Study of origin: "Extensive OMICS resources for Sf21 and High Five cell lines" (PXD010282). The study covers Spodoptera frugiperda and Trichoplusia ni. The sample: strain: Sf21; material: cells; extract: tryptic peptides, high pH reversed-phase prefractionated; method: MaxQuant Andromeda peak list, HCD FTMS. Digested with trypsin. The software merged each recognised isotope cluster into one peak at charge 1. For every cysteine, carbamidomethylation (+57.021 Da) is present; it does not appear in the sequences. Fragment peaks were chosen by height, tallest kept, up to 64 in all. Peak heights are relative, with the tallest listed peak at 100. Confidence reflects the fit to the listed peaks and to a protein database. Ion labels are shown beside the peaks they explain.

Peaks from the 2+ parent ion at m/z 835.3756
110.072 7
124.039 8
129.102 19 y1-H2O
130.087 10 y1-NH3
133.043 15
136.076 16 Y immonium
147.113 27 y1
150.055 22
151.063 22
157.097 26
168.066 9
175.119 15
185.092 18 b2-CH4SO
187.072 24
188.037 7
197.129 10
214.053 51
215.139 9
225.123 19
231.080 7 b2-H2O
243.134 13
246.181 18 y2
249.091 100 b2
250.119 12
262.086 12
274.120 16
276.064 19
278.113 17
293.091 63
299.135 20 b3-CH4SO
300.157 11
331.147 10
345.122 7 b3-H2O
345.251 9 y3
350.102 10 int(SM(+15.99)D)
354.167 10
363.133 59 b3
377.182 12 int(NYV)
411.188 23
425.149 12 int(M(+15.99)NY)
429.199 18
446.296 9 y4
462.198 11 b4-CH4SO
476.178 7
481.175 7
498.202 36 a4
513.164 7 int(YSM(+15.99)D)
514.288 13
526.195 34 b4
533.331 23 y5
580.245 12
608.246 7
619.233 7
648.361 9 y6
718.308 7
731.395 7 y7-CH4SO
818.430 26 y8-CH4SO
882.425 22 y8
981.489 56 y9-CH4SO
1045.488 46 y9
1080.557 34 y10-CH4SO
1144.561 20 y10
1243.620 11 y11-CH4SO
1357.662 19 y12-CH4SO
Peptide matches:
* TM(+15.99)NYVYSM(+15.99)DSTVVK - very high
Modified residues: oxidation on M2 and oxidation on M8
Calculated mass: 1668.7375 Da
Precursor error: -0.5 ppm
Backbone bonds with an ion: 11 of 13
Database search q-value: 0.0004
Neutral mass: 1668.737 Da